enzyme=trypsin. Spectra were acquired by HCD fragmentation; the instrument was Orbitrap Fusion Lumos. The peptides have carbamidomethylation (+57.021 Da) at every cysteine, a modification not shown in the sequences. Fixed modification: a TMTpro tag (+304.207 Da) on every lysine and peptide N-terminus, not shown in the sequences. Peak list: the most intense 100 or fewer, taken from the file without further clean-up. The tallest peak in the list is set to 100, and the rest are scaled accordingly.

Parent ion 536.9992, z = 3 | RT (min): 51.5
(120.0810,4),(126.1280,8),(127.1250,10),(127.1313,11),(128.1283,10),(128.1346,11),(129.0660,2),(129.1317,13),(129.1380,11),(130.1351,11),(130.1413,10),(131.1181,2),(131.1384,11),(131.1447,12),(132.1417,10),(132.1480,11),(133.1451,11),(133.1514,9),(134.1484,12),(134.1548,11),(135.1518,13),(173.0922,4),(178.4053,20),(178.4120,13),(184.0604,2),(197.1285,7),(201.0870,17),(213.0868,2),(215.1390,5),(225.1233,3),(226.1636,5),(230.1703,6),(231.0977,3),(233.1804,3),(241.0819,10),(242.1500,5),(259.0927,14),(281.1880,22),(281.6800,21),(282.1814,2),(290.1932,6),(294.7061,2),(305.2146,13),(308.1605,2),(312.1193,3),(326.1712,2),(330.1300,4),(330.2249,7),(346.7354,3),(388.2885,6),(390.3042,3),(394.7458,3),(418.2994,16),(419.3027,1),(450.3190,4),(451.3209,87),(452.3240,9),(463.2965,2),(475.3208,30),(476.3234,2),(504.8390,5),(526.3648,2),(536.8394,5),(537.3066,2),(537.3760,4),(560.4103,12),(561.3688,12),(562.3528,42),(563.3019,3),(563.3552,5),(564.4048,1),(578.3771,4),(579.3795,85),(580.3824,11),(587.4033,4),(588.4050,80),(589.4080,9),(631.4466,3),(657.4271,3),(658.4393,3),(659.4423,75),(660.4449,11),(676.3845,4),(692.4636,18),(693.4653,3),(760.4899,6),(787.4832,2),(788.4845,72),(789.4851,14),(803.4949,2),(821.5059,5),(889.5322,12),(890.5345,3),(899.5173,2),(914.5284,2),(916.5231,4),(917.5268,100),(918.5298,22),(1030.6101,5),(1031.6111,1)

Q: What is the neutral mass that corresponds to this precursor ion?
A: 1607.976 Da; that is (m/z − 1.00728) times 3.

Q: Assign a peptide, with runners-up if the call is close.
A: LGLAEEIQK - 0.99

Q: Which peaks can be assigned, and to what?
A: 451.3209 y1 | 226.1636 y1 2+ | 579.3795 y2 | 290.1932 y2 2+ | 692.4636 y3 | 346.7354 y3 2+ | 821.5059 y4 | 418.2994 b1 | 475.3208 b2 | 588.4050 b3 | 659.4423 b4 | 788.4845 b5 | 917.5268 b6 | 1030.6101 b7 | 561.3688 y2-H2O | 562.3528 y2-NH3 | 281.6800 y2-NH3 2+ | 803.4949 y4-H2O | 899.5173 b6-H2O | 390.3042 a1 | 560.4103 a3 | 631.4466 a4 | 760.4899 a5 | 889.5322 a6 | 173.0922 int. AE-CO | 201.0870 int. AE | 231.0977 int. EE-CO | 241.0819 int. EE-H2O | 242.1500 int. IQ | 259.0927 int. EE | 312.1193 int. AEE-H2O | 330.1300 int. AEE | 305.2146 tag ion | 126.1280 tag reporter | 127.1250 tag reporter | 127.1313 tag reporter | 128.1283 tag reporter | 128.1346 tag reporter | 129.1317 tag reporter | 129.1380 tag reporter | 130.1351 tag reporter | 130.1413 tag reporter | 131.1384 tag reporter | 131.1447 tag reporter | 132.1417 tag reporter | 132.1480 tag reporter | 133.1451 tag reporter | 133.1514 tag reporter | 134.1484 tag reporter | 134.1548 tag reporter | 135.1518 tag reporter | 282.1814 y2-NH3 2+ M+1 | 419.3027 b1 M+1 | 452.3240 y1 M+1 | 476.3234 b2 M+1 | 563.3552 y2-NH3 M+1 | 580.3824 y2 M+1 | 589.4080 b3 M+1 | 660.4449 b4 M+1 | 693.4653 y3 M+1 | 789.4851 b5 M+1 | 890.5345 a6 M+1 | 918.5298 b6 M+1 | 1031.6111 b7 M+1

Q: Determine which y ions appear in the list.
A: y1, y2, y3 and y4.

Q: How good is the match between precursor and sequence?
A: Calc. m/z 536.9987, error +0.9 ppm.